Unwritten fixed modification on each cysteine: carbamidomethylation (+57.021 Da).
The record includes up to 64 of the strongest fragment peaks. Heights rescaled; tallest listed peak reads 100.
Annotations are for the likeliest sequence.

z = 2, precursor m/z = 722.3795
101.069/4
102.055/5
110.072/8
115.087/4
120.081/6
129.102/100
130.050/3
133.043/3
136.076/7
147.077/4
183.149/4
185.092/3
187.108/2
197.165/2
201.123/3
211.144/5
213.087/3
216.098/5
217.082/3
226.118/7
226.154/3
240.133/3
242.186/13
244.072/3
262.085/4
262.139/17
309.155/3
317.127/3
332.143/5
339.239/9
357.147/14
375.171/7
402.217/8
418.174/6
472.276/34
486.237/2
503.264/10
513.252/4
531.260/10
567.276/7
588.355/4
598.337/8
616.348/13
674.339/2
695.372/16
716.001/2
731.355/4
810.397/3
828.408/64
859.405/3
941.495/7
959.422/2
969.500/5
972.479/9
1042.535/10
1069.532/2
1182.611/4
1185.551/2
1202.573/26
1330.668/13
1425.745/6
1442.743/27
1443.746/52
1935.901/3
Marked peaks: 828.408 is y8, 1443.746 is parent, 472.276 is y4, 1202.573 is y11, 262.139 is y2, 242.186 is b2, 616.348 is b5, 1330.668 is y12, 503.264 is b4, 1042.535 is y10, 972.479 is b9, 339.239 is PLK internal, 402.217 is b3, 598.337 is b5-H2O, 375.171 is CTI internal, 941.495 is y9, 567.276 is PGSDPL internal, 211.144 is IP internal, 1182.611 is b11, 183.149 is IP-CO internal, 588.355 is a5, 262.085 is CT internal, 731.355 is y7, 244.072 is CT-H2O internal, 213.087 is DP internal, 185.092 is DP-CO internal, 810.397 is y8-H2O, 133.043 is immonium C(cam), 1069.532 is b10, 674.339 is y6, 1185.551 is y11-NH3, 486.237 is b4-NH3
Top hit: IKCTIPGSDPLKD (99%)
Mods: only the fixed ones; Monoisotopic mass: 1442.7439 Da; Precursor error: +0.4 ppm; Bond coverage: 10 of 12; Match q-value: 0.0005; Protein: Phospholipase A2 (Pla2g1b, Q9Z0Y2); Protein positions: 31-43; Species: Mus musculus; Residues the ladder does not order: S8-D9, K12-D13

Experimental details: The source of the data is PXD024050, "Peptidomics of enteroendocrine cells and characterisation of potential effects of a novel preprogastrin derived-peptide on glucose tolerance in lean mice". Source species: Mus musculus. No protease was used to prepare these peptides. Tandem mass spectra were obtained on Q Exactive.